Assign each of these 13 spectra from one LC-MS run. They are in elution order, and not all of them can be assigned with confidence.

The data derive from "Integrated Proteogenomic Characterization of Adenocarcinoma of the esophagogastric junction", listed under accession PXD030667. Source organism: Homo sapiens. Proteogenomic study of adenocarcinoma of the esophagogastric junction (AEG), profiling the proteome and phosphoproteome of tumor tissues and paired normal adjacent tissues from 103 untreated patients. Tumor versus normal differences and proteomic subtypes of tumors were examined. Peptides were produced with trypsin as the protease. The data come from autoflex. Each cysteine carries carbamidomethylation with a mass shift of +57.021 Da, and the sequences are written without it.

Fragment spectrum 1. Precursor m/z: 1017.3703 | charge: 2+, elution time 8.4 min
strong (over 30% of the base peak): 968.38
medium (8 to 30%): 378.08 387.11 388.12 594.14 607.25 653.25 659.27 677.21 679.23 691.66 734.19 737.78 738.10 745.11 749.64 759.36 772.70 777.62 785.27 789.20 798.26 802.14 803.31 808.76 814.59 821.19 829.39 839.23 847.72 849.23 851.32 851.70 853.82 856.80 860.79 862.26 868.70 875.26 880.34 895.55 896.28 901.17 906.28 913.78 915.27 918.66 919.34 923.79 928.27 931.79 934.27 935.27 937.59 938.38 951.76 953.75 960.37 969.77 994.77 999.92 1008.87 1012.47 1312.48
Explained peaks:
607.25	y5
1312.48	b10
808.76	y13-NH3²⁺
968.38	precursor-H3PO4²⁺
1008.87	precursor-NH3²⁺
Sequence: DREDS[Phospho]PERCSDSDEEK - 0.35 or DREDSPERCS[Phospho]DSDEEK - 0.20
The doubt is over which residue is modified.

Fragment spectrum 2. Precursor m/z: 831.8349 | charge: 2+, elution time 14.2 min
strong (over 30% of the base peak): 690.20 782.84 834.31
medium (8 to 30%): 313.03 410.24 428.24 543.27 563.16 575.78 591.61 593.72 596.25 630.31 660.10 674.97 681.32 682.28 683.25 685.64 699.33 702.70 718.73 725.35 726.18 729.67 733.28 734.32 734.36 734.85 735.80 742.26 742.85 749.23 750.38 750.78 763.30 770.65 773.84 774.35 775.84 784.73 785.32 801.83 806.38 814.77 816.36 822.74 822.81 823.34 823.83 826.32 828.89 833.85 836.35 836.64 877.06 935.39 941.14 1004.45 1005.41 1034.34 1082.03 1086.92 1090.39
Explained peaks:
682.28	y6
428.24	b4
543.27	b5
630.31	b6
935.39	y9-H3PO4
410.24	b4-H2O
699.33	b7-H3PO4
782.84	precursor-H3PO4²⁺
Sequence: GEIKDSS[Phospho]PSSS[Phospho]PSPK - 0.35 or GEIKDSS[Phospho]PSSSPS[Phospho]PK - 0.15 or GEIKDSSPS[Phospho]SS[Phospho]PSPK - 0.10 or GEIKDSS[Phospho]PS[Phospho]SSPSPK - 0.10
The doubt is over which residue is modified.

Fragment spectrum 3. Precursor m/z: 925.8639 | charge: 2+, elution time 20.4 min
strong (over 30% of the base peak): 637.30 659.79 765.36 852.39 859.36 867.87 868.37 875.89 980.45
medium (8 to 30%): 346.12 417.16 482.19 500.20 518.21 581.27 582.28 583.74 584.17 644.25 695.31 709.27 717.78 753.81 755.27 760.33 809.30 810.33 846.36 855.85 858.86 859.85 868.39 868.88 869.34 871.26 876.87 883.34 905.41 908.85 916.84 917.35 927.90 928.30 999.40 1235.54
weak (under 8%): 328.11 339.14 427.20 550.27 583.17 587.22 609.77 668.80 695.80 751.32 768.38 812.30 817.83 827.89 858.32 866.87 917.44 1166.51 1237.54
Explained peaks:
550.27	y4
637.30	y5
765.36	y6
852.39	y7
980.45	y9
1166.51	y11
717.78	y13²⁺
817.83	y15²⁺
346.12	b3
417.16	b4
518.21	b5
871.26	b8
928.30	b9
905.41	y8-H2O
1235.54	y12-H3PO4
668.80	y13-H3PO4²⁺
709.27	y13-NH3²⁺
809.30	y15-NH3²⁺
859.85	y16-NH3²⁺
328.11	b3-H2O
500.20	b5-H2O
587.22	b6-H3PO4
644.25	b7-H3PO4
876.87	precursor-H3PO4²⁺
916.84	precursor-H2O²⁺
917.35	precursor-NH3²⁺
Sequence: DTEATS[Phospho]GEGASQSNNFR - 0.99
Protein's organism: Homo sapiens

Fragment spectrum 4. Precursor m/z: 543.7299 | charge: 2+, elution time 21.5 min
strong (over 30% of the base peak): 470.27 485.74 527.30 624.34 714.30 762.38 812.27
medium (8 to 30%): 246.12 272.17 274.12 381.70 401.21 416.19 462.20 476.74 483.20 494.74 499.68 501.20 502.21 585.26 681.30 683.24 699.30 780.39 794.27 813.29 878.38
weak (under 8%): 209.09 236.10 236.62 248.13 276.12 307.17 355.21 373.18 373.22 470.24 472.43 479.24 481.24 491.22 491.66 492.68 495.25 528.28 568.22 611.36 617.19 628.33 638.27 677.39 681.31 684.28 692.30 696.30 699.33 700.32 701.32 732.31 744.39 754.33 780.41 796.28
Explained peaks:
272.17	y2
373.22	y3
470.27	y4
527.30	y5
624.34	y6
878.38	y8
209.09	b2
617.19	b6
355.21	y3-H2O
780.39	y8-H3PO4
462.20	b5-H3PO4
494.74	precursor-H3PO4²⁺
Sequence: [Gln->pyro-Glu]-QPSS[Phospho]PGPTPR - 0.80 or [Gln->pyro-Glu]-QPS[Phospho]SPGPTPR - 0.15
The doubt is over which residue is modified.
Protein's organism: Homo sapiens

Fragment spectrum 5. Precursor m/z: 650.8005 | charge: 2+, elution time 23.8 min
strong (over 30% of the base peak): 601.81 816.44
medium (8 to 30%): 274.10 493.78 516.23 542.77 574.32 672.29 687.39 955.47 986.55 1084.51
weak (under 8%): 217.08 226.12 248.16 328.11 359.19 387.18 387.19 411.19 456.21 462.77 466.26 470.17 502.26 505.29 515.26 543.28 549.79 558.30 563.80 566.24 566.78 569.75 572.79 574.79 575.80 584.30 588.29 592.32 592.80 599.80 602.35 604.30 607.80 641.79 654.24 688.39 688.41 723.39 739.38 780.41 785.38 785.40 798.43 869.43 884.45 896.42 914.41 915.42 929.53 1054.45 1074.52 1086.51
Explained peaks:
248.16	y2
505.29	y4
672.29	y5
785.38	y6
914.41	y7
1084.51	y9
542.77	y9²⁺
217.08	b2
274.10	b3
387.19	b4
516.23	b5
359.19	y3-H2O
574.32	y5-H3PO4
687.39	y6-H3PO4
816.44	y7-H3PO4
896.42	y7-H2O
929.53	y8-H3PO4
986.55	y9-H3PO4
493.78	y9-H3PO4²⁺
558.30	y10-H3PO4²⁺
955.47	b9-H3PO4
601.81	precursor-H3PO4²⁺
641.79	precursor-H2O²⁺
915.42	y7+i
Sequence: SEGLEIS[Phospho]KETK - 0.99
Protein's organism: Homo sapiens

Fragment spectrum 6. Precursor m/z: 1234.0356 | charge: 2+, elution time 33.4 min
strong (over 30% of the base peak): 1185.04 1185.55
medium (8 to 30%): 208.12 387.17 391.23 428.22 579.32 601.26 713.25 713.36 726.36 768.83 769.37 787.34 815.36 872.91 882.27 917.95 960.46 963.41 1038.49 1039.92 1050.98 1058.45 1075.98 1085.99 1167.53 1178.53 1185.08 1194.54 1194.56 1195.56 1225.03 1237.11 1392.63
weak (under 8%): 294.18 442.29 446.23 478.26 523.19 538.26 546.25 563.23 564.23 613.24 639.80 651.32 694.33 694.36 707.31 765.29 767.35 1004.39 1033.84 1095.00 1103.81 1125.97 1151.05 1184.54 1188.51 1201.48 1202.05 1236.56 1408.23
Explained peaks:
294.18	y2
391.23	y3
478.26	y4
579.32	y5
769.37	y14²⁺
613.24	b6
1058.45	b10
1392.63	y13-NH3
428.22	b5-H3PO4
960.46	b10-H3PO4
1038.49	b21-H3PO4²⁺
1185.04	precursor-H3PO4²⁺
1225.03	precursor-H2O²⁺
446.23	int(TSEK)
1185.55	precursor-H3PO4²⁺+i
Sequence: S[Phospho]ISGTSTSEKPNSMDTANTSPFK - 0.35 or SISGTS[Phospho]TSEKPNSMDTANTSPFK - 0.25 or SISGTSTS[Phospho]EKPNSMDTANTSPFK - 0.15 or SISGTST[Phospho]SEKPNSMDTANTSPFK - 0.05
The doubt is over which residue is modified.
Protein's organism: Homo sapiens

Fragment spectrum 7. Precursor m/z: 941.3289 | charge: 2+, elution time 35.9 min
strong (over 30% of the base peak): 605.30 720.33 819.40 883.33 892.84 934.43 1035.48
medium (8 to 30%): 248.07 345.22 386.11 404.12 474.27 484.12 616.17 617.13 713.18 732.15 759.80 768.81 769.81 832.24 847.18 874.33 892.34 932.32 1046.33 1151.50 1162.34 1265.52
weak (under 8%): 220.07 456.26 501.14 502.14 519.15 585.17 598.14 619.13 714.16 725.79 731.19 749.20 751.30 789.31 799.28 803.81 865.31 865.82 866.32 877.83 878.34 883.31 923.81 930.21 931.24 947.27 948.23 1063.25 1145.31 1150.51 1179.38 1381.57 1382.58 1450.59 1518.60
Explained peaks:
345.22	y3
474.27	y4
605.30	y5
720.33	y6
819.40	y7
934.43	y8
1035.48	y9
1150.51	y10
1265.52	y11
248.07	b2
617.13	b5
732.15	b6
847.18	b7
948.23	b8
1063.25	b9
1162.34	b10
456.26	y4-H2O
768.81	y14-H3PO4²⁺
404.12	b4-H3PO4
519.15	b5-H3PO4
749.20	b7-H3PO4
930.21	b8-H2O
1179.38	b11-H3PO4
892.34	precursor-H3PO4²⁺
932.32	precursor-H2O²⁺
892.84	precursor-H3PO4²⁺+i
Sequence: CSSS[Phospho]DDDTDVDMEGLR - 0.70 or CSS[Phospho]SDDDTDVDMEGLR - 0.30
The doubt is over which residue is modified.
Protein's organism: Homo sapiens

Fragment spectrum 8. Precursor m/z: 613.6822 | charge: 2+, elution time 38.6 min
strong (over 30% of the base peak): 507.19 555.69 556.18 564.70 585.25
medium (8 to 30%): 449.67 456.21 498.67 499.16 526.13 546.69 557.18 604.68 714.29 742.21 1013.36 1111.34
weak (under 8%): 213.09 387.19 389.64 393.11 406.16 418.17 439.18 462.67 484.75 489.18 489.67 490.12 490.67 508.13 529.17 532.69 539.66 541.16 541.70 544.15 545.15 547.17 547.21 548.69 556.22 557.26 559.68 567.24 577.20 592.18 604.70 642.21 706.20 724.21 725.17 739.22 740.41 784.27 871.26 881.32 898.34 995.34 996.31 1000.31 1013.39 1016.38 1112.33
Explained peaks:
585.25	y4
714.29	y5
1111.34	y8
567.24	y4-H2O
1013.36	y8-H3PO4
507.19	y8-H3PO4²⁺
547.17	y8-H2O²⁺
544.15	b5-H3PO4
564.70	precursor-H3PO4²⁺
604.68	precursor-H2O²⁺
Sequence: DS[Phospho]DDEKS[Phospho]DR - 0.70 or DDS[Phospho]DEKS[Phospho]DR - 0.15
The peaks leave doubt about the order of one residue pair.

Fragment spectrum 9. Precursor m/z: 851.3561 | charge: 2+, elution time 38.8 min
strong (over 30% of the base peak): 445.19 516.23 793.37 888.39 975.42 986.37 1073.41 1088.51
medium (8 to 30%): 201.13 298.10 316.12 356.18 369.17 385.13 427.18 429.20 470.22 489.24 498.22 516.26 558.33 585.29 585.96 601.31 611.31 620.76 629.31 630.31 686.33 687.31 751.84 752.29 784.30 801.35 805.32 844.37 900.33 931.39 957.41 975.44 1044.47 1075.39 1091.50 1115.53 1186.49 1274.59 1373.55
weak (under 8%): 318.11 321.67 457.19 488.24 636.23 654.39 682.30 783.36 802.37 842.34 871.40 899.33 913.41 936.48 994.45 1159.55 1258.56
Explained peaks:
516.26	y4
784.30	y6
899.33	y7
986.37	y8
1073.41	y9
1186.49	y10
201.13	b2
445.19	b4
516.23	b5
629.31	b6
585.29	y5-H3PO4
686.33	y6-H3PO4
801.35	y7-H3PO4
888.39	y8-H3PO4
975.42	y9-H3PO4
1088.51	y10-H3PO4
1159.55	y11-H3PO4
620.76	y11-NH3²⁺
1274.59	y12-H3PO4
427.18	b4-H2O
498.22	b5-H2O
611.31	b6-H2O
601.31	a6
802.37	precursor-H3PO4²⁺
842.34	precursor-H2O²⁺
Sequence: SLEDALSSDTS[Phospho]GHFR - 0.95
Protein's organism: Homo sapiens

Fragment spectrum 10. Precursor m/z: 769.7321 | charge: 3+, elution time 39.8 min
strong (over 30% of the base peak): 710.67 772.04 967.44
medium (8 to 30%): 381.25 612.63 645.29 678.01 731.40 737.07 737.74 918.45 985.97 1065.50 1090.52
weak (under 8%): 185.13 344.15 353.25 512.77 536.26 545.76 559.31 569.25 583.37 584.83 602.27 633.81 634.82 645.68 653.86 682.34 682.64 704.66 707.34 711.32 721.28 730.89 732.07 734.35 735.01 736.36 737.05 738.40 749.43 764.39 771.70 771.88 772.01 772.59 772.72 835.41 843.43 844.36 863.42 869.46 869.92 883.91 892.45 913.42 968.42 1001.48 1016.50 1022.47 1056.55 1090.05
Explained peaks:
653.86	y12²⁺
730.89	y14²⁺
1090.05	y20²⁺
583.37	b5
1001.48	b9
633.81	b12²⁺
682.34	b13²⁺
512.77	y9-NH3²⁺
749.43	b7-H3PO4
584.83	b12-H3PO4²⁺
737.07	precursor-H3PO4³⁺
731.40	y14²⁺+i
Sequence: KLQGRPS[Phospho]PGPPAPEQLLSQAR - 0.90
Protein's organism: Homo sapiens

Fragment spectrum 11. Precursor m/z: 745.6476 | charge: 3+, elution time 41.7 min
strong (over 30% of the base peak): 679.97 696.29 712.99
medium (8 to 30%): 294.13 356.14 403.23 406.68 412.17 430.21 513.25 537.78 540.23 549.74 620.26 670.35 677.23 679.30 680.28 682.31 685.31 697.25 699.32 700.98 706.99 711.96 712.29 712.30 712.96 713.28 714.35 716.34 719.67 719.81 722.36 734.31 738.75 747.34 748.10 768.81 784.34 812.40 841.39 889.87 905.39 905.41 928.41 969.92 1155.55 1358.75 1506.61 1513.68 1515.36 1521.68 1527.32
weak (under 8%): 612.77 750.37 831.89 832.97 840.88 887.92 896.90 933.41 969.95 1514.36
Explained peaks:
403.23	y3
768.81	y12²⁺
889.87	y14²⁺
699.32	b6
612.77	y10-H3PO4²⁺
719.81	y12-H3PO4²⁺
784.34	y13-H3PO4²⁺
840.88	y14-H3PO4²⁺
905.41	y15-H3PO4²⁺
969.92	y16-H3PO4²⁺
712.99	precursor-H3PO4³⁺
Sequence: TPEELEDVS[Phospho]DLEEEHEVR - 0.90
Protein's organism: Homo sapiens

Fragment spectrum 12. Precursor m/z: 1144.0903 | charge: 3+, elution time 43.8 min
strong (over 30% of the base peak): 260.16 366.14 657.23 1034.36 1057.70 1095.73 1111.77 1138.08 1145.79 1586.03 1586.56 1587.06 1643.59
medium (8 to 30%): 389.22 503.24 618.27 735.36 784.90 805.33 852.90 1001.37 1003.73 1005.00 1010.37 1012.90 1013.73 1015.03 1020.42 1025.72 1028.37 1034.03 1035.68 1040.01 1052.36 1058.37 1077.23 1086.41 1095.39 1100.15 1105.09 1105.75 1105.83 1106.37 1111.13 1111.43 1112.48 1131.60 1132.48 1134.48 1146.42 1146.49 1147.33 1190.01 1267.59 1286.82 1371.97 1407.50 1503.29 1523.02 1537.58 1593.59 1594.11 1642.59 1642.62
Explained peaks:
260.16	y2
503.24	y5
618.27	y6
1020.42	y10
1586.03	b28²⁺
1642.59	b29²⁺
1593.59	b29-H3PO4²⁺
1111.43	precursor-H3PO4³⁺
1138.08	precursor-H2O³⁺
1111.77	precursor-H3PO4³⁺+i
Sequence: DDGDEEGLLTHS[Phospho]EEELEHS[Phospho]QDTDADDGALQ - 0.20 or DDGDEEGLLT[Phospho]HS[Phospho]EEELEHSQDTDADDGALQ - 0.15 or DDGDEEGLLT[Phospho]HSEEELEHS[Phospho]QDTDADDGALQ - 0.10 or DDGDEEGLLTHS[Phospho]EEELEHSQDT[Phospho]DADDGALQ - 0.05
The doubt is over which residue is modified.

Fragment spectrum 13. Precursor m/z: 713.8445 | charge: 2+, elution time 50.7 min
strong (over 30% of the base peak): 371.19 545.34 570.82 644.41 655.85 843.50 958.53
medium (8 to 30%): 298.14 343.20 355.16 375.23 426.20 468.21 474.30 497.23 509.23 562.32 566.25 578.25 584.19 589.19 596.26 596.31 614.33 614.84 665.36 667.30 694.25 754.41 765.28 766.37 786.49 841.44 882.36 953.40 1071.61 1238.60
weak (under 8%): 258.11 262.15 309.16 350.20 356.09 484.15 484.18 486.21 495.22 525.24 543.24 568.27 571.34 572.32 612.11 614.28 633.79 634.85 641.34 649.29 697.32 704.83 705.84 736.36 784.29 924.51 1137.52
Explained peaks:
262.15	y2
375.23	y3
474.30	y4
545.34	y5
644.41	y6
786.49	y8
843.50	y9
958.53	y10
1071.61	y11
1238.60	y12
356.09	b3
584.19	b5
882.36	b9
953.40	b10
570.82	y12-H3PO4²⁺
614.33	y13-H3PO4²⁺
258.11	b3-H3PO4
371.19	b4-H3PO4
486.21	b5-H3PO4
543.24	b6-H3PO4
614.28	b7-H3PO4
694.25	b7-H2O
765.28	b8-H2O
704.83	precursor-H2O²⁺
614.84	y13-H3PO4²⁺+i
Sequence: TSS[Phospho]LDGAAVAVLSR - 0.85 or TS[Phospho]SLDGAAVAVLSR - 0.15
The doubt is over which residue is modified.
Protein's organism: Homo sapiens